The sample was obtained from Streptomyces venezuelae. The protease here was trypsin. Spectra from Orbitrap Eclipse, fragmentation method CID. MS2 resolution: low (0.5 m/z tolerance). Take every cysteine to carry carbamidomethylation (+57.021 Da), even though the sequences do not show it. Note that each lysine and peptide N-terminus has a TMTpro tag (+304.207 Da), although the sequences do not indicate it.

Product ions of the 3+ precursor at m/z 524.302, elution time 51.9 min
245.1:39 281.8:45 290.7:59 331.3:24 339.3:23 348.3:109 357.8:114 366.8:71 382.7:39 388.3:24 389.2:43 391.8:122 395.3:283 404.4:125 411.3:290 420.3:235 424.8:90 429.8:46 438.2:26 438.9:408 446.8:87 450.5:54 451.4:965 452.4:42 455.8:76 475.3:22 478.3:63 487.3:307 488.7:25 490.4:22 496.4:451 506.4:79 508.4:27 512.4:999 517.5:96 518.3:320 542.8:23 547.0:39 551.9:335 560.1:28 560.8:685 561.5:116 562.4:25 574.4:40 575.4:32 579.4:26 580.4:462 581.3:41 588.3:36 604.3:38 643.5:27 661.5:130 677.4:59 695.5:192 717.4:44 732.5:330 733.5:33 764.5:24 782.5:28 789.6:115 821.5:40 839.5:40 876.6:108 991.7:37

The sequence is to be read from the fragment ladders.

The precursor m/z of 524.302 at charge 3+ translates to a neutral mass of 1569.884 Da.

Start at 19.018 (water plus a proton) and follow the y series from the C-terminus:
y1 451.4: +432.4 = K(+304.21)
y2 580.4: +129.0 = E
y3 695.5: +115.1 = D
y4 782.5: +87.0 = S
y5 839.5: +57.0 = G
MH+ minus the last y ion: 731.4 = residues left unassigned

The b ions, taken from the N-terminus, build up from a proton (1.007):
b1 404.4: +403.4 = V with the terminal +304.21
b2 517.5: +113.1 = L/I
b3 574.4: +56.9 = G
b4 661.5: +87.1 = S
b5 732.5: +71.0 = A
b6 789.6: +57.1 = G
b7 876.6: +87.0 = S
b8 991.7: +115.1 = D
Difference between MH+ less water and the last b ion: 561.2 = a gap (could be E + K(+304.21), in either order)

The matched sequence, VIGSAGSDEK, has a theoretical mass of 1569.886 Da. Telling L from I takes more than these masses.

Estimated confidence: 0.99
Marked peaks:
mz,ion
348.3,y3^2
357.8,b5-H2O^2
366.8,b5^2
391.8,y4^2
395.3,b6^2
404.4,b1
411.3,y5-H2O^2
420.3,y5^2
438.9,b7^2
446.8,y6-H2O^2
451.4,y1
452.4,y1+i
455.8,y6^2
487.3,b8-H2O^2
496.4,b8^2
517.5,b2
518.3,p-H2O^3
551.9,b9-H2O^2
560.8,b9^2
574.4,b3
580.4,y2
581.3,y2+i
643.5,b4-H2O
661.5,b4
677.4,y3-H2O
695.5,y3
732.5,b5
733.5,b5+i
764.5,y4-H2O
782.5,y4
789.6,b6
821.5,y5-H2O
839.5,y5
876.6,b7
991.7,b8